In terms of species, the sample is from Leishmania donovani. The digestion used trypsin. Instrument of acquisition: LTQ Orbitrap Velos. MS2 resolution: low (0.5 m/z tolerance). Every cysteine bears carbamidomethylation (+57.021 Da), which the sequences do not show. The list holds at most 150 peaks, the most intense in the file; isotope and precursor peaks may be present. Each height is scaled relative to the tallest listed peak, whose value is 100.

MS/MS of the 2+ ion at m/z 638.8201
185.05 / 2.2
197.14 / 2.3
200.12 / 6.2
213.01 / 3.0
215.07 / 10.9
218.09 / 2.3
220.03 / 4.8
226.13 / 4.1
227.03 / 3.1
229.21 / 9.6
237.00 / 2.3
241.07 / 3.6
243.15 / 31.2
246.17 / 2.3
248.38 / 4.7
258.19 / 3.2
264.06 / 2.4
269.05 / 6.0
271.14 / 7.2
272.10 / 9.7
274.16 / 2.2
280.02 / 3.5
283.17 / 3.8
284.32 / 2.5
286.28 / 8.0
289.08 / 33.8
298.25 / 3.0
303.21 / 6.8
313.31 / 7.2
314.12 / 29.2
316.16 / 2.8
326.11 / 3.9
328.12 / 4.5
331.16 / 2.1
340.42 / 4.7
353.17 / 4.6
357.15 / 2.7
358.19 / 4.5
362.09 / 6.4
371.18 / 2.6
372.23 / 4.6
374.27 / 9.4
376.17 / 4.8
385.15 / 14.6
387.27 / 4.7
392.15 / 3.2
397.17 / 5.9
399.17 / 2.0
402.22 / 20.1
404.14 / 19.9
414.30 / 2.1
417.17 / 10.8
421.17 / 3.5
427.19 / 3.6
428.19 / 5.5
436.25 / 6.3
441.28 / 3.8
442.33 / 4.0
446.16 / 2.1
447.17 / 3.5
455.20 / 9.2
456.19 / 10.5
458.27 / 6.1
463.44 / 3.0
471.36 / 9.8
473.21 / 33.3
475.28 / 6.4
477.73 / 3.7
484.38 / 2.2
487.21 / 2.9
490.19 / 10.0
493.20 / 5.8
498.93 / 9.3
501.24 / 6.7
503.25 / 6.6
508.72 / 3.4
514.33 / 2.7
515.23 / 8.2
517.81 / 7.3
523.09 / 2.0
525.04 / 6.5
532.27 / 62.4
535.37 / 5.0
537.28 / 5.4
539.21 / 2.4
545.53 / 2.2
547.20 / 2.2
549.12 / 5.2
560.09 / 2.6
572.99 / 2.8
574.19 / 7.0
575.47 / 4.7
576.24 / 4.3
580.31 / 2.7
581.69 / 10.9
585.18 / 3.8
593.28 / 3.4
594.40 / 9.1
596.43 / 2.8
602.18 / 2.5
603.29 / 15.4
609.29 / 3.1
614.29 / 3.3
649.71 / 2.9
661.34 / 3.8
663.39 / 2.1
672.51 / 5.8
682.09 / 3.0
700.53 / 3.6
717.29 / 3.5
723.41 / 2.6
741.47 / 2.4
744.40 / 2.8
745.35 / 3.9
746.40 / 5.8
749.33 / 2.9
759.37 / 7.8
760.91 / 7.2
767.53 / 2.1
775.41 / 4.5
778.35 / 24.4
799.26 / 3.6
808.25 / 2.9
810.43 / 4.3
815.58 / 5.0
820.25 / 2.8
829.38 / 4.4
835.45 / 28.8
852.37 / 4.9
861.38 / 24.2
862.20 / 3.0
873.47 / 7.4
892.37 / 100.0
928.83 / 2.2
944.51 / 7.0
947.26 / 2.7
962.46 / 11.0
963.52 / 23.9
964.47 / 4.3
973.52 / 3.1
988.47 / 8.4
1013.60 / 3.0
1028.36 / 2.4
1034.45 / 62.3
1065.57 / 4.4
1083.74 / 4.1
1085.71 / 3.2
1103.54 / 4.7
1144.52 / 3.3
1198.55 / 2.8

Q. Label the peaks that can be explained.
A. y2 at 289.08, y3 at 404.14, y4 at 532.27, y6 at 778.35, y7 at 835.45, y8 at 892.37, y9 at 963.52, y10 at 1034.45, b2 at 243.15, b3 at 314.12, b4 at 385.15, b8 at 745.35, b9 at 873.47, b10 at 988.47, y2-H2O at 271.14, y2-NH3 at 272.10, y4-NH3 at 515.23, y5-NH3 at 614.29, y9-H2O++ at 473.21, a2 at 215.07, a3 at 286.28, a4 at 357.15, y9 isotope at 964.47

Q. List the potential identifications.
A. IEAAGGFVQDNR (99%)